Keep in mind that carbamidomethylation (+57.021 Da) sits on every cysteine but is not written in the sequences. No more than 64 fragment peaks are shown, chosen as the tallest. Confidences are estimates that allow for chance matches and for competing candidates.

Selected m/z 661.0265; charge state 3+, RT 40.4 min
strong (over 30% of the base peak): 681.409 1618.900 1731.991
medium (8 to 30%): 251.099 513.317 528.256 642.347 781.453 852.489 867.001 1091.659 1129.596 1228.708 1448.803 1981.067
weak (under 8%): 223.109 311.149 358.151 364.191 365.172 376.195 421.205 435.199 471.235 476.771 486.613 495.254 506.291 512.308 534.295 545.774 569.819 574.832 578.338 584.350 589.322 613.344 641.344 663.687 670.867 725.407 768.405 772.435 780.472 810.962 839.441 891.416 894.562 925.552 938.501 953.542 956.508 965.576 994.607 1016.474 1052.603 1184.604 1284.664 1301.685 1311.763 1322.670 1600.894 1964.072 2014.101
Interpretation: SNADQHHLLLPIPQIER
Certainty: 90%
Other possibilities: none
Calculated monoisotopic mass: 1980.0541 Da
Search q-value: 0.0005
From protein: RagB/SusD domain protein (Fjoh_4433, A5FBI4)
Organism: Flavobacterium johnsoniae
Precursor neutral mass: 1980.058 Da
Order not shown by the fragments: S1-L9, P11-I12, P13-I15, E16-R17
Peaks accounted for: 642.347 = y5; 852.489 = y7; 965.576 = y8; 1016.474 = b9; 1129.596 = b10; 839.441 = b15^2; 1311.763 = y11-17; 1448.803 = y12-17; 938.501 = y16-18^2; 1322.670 = b12-17

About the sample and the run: Taxon: Flavobacterium johnsoniae. Enzymatic digestion was performed using trypsin. Measured on timsTOF Pro.